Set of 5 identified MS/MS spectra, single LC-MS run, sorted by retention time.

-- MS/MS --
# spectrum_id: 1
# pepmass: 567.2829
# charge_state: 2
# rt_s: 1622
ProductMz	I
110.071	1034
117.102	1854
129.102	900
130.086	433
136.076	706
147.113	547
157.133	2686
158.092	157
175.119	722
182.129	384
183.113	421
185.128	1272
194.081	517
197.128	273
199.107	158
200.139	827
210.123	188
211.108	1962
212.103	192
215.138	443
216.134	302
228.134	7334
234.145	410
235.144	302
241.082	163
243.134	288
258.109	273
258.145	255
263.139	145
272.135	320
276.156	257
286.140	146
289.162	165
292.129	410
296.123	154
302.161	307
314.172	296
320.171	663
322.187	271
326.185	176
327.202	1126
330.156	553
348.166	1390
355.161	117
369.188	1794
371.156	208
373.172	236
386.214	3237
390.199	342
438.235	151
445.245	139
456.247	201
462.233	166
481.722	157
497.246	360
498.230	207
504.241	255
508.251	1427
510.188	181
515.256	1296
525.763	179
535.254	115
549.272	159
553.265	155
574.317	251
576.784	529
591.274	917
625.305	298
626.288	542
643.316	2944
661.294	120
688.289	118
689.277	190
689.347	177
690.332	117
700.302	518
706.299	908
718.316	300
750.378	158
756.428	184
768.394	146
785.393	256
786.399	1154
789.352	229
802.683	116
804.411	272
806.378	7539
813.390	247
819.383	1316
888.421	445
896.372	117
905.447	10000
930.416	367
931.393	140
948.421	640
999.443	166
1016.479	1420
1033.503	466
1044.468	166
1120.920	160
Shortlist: {"VQVYQEPNR picked at isotope +1": 0.90}
Elemental formula: C49H77N15O16
Source protein: Phosphoribosyl pyrophosphate synthase-associated protein 2 (PRPSAP2, O60256)
Precursor neutral mass: 1132.551 Da (M+1 peak)
Fragment assignments:
Y immonium: 136.076
y1-NH3+: 158.092
y1+: 175.119
a2+: 200.139
b2-H2O+: 210.123
b2-NH3+: 211.108
PN internal: 212.103
b2+: 228.134
VY-CO internal: 235.144
QE internal: 258.109
VY internal: 263.139
y2-NH3+: 272.135
y2+: 289.162
YQ internal: 292.129
b3+: 327.202
QEP internal: 355.161
y3-NH3+: 369.188
y3+: 386.214
y4-H2O+: 497.246
y4-NH3+: 498.230
y8-H2O++: 508.251
y4+: 515.256
y5-H2O+: 625.305
y5-NH3+: 626.288
y5+: 643.316
y6-NH3+: 789.352
y6+: 806.378
y7-NH3+: 888.421
y7+: 905.447
y8-NH3+: 1016.479
y8+: 1033.503

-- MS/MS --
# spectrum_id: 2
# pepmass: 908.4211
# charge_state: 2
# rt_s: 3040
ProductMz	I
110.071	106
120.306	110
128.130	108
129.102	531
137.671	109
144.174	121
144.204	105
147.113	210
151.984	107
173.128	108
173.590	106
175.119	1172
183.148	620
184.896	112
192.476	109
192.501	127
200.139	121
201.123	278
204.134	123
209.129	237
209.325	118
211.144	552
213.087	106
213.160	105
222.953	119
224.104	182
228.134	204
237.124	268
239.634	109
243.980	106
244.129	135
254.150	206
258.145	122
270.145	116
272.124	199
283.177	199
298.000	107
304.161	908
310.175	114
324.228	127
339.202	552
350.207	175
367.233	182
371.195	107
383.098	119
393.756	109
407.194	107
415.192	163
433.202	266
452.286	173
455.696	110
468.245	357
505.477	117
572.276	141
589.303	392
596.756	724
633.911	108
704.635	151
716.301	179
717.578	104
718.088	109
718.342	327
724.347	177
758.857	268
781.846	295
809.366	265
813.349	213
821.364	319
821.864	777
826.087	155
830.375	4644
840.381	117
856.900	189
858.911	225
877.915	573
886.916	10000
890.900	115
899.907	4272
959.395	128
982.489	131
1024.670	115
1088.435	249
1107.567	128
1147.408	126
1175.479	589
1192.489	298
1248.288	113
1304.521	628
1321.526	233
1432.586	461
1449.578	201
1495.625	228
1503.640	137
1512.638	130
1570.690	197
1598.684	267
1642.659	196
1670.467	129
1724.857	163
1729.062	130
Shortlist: {"(carb)-LPLQESEEEEREER": 0.99}
Elemental formula: C73H118N22O32
Source protein: Nuclear autoantigen Sp-100 (SP100, P23497)
Precursor neutral mass: 1814.828 Da
Fragment assignments:
a1+: 129.102
y1+: 175.119
PL-CO internal: 183.148
PL internal: 211.144
b2+: 254.150
y2+: 304.161
PLQ internal: 339.202
b3+: 367.233
y3-H2O+: 415.192
y3+: 433.202
PLQE internal: 468.245
y4-NH3+: 572.276
y4+: 589.303
y9++: 596.756
y11-H2O++: 716.301
y5+: 718.342
y12++: 781.846
b13++: 821.364
y13-NH3++: 821.864
y13++: 830.375
prec-NH3++: 899.907
y7-NH3+: 959.395
y8-NH3+: 1088.435
y9-NH3+: 1175.479
y9+: 1192.489
y10-NH3+: 1304.521
y11-NH3+: 1432.586

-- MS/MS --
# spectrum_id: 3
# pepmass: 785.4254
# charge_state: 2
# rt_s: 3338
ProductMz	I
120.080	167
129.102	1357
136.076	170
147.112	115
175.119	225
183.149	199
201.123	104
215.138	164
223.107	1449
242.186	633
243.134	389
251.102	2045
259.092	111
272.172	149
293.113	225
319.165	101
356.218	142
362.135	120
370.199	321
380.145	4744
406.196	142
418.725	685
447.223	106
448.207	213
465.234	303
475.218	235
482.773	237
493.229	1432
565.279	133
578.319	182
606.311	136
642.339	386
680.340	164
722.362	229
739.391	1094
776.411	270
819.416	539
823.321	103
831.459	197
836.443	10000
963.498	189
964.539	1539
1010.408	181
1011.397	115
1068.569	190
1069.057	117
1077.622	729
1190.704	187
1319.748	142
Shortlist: {"SYELLKPPPIC(cam)PR": 0.99}
Elemental formula: C72H116N18O19S
Source protein: Zinc finger protein Aiolos (IKZF3, Q9UKT9)
Precursor neutral mass: 1568.836 Da
Fragment assignments:
Y immonium: 136.076
y1+: 175.119
EL-CO internal: 215.138
a2+: 223.107
LK internal: 242.186
EL internal: 243.134
b2+: 251.102
y2+: 272.172
YE internal: 293.113
ELL internal: 356.218
b3-H2O+: 362.135
y6++: 370.199
b3+: 380.145
YEL internal: 406.196
y7++: 418.725
a4+: 465.234
b4-H2O+: 475.218
y8++: 482.773
b4+: 493.229
PPPIC(cam) internal: 565.279
a5+: 578.319
b5+: 606.311
y5+: 642.339
y6-NH3+: 722.362
y6+: 739.391
y7-NH3+: 819.416
b7+: 831.459
y7+: 836.443
y8+: 964.539
y9+: 1077.622
y10+: 1190.704
y11+: 1319.748

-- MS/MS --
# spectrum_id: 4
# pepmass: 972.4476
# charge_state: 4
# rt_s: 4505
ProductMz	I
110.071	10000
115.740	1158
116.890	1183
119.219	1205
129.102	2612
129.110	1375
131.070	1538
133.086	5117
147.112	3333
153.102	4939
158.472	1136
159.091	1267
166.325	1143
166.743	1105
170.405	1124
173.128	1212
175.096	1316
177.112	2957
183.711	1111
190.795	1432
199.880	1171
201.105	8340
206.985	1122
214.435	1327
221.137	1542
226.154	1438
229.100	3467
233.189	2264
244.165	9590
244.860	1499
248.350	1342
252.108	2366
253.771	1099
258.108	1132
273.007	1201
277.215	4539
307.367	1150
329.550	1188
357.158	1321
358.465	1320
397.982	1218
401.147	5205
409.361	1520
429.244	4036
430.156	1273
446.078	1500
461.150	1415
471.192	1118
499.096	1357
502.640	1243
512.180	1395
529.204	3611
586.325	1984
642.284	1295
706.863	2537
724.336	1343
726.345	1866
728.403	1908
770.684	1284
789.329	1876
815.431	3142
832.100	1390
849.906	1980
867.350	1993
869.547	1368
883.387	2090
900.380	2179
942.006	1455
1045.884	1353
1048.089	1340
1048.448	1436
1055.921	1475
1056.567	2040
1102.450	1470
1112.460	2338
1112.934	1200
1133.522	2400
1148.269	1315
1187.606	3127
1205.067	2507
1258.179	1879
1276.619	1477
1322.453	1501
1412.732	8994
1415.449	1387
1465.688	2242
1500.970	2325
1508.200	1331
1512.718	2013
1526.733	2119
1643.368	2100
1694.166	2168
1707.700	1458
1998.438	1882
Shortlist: {"PMGDQIQEPESEHGSEPDFLHNPQMQISWLGQPK": 0.90}
Elemental formula: C169H252N46O56S2
Source protein: Cohesin subunit SA-1 (STAG1, Q8WVM7)
Precursor neutral mass: 3885.761 Da
Fragment assignments:
H immonium: 110.071
y1-H2O+: 129.102
y1+: 147.112
W immonium: 159.091
a2+: 201.105
y2-H2O+: 226.154
b2+: 229.100
y2+: 244.165
PQM internal: 357.158
b4+: 401.147
y4+: 429.244
b5-NH3+: 512.180
b5+: 529.204
b6+: 642.284
y12++: 706.863
PDFLHN internal: 724.336
y6+: 728.403
y7+: 815.431
b16-H2O++: 867.350
b19++: 1055.921
y9+: 1056.567
b20++: 1112.460
y10+: 1187.606
y21++: 1205.067
y12+: 1412.732
y13+: 1526.733

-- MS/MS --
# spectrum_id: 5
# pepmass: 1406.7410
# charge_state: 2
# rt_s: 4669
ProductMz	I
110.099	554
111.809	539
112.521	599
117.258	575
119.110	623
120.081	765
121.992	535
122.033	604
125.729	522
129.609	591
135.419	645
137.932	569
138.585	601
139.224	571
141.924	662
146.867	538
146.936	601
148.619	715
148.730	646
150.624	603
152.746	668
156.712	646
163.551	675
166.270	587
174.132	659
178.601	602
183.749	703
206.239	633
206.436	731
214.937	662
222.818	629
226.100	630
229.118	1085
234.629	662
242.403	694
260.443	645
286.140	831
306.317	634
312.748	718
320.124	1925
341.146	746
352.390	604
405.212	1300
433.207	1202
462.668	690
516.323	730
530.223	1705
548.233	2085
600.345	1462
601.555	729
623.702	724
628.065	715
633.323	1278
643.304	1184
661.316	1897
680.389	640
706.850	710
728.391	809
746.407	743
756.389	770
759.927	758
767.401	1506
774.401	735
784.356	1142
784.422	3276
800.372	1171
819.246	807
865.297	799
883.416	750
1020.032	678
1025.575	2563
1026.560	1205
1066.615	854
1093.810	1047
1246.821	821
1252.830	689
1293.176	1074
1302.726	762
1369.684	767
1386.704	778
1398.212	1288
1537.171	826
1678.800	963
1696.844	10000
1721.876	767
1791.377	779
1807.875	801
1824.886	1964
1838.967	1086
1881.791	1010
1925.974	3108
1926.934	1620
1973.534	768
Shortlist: {"EVFGDLLLTKPTEASADQLPSPSQLR": 0.90}
Elemental formula: C124H202N32O42
Source protein: 1-phosphatidylinositol 4,5-bisphosphate phosphodiesterase gamma-2 (PLCG2, P16885)
Precursor neutral mass: 2811.467 Da
Fragment assignments:
F immonium: 120.081
b2+: 229.118
GDL internal: 286.140
FGD internal: 320.124
a4+: 405.212
b4+: 433.207
b5-H2O+: 530.223
b5+: 548.233
y5+: 600.345
a6+: 633.323
b6-H2O+: 643.304
b6+: 661.316
a7+: 746.407
b7-H2O+: 756.389
y7-NH3+: 767.401
b7+: 774.401
y7+: 784.422
y19++: 1020.032
y9+: 1025.575
prec-NH3++: 1398.212
y16+: 1696.844
y18+: 1925.974

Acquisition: This sample is of Homo sapiens origin. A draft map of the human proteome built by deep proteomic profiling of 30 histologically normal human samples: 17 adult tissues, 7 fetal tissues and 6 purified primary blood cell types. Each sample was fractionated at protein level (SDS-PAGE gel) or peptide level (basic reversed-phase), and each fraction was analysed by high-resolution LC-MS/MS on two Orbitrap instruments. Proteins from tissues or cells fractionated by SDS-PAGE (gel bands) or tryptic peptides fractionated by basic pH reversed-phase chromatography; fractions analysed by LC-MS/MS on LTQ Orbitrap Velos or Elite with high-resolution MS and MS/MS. Sample conditions: clinical group: histologically normal; time: adult; material: B cells; extract: basic reversed-phase peptide fractionation; method: basic reversed-phase fractionation, LTQ Orbitrap Elite; fraction: 18. Digestion was done with trypsin. The experiment used HCD for fragmentation.